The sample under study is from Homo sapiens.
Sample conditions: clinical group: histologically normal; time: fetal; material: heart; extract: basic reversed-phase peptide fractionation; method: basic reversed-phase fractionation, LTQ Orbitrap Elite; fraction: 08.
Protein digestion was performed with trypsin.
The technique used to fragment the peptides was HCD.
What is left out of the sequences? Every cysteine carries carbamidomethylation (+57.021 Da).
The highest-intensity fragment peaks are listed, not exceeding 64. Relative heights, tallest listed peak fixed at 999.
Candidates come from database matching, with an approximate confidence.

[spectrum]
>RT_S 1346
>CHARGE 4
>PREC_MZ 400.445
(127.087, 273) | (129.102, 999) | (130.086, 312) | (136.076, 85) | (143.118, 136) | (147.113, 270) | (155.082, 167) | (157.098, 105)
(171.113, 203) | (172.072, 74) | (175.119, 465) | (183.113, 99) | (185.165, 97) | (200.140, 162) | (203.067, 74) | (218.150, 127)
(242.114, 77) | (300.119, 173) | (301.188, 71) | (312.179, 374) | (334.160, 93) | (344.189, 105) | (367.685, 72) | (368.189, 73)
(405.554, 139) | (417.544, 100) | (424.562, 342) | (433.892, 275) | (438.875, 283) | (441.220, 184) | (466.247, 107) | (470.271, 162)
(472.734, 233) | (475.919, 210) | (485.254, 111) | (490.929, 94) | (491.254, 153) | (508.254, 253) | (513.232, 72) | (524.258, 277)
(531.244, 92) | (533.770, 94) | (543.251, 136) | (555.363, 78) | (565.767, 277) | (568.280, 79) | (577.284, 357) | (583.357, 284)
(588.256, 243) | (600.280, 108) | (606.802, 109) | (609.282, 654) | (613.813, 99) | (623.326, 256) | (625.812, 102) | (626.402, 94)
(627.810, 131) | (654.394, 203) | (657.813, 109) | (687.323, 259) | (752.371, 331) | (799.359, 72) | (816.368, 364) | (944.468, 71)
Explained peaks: a2 = 143.118; b2 = 171.113; internal GGG = 172.072; y1 = 175.119; a3 = 200.140; internal GPS = 242.114; internal PSD = 300.119; y2 = 312.179; y11+++ = 438.875; y3 = 441.220; y7++ = 472.734; y8++ = 508.254; y4-CH4SO = 524.258; y9-CH4SO++ = 533.770; y9++ = 565.767; y10-CH4SO++ = 577.284; y4 = 588.256; y10-H2O++ = 600.280; y10++ = 609.282; y5-CH4SO = 623.326; y11-CH4SO++ = 625.812; y11++ = 657.813; y5 = 687.323; y6-CH4SO = 752.371; y6 = 816.368; y7 = 944.468
Proposed sequence: LGGGPSDAKEVM(+15.99)EHR
Probability correct: 99%
Formula: C65H107N21O24S
Intensity explained: 50%
Protein match: RAC-beta serine/threonine-protein kinase (AKT2, P31751)
Residues: 393-407
Species: Homo sapiens
Stretches of unproven order: L1-G2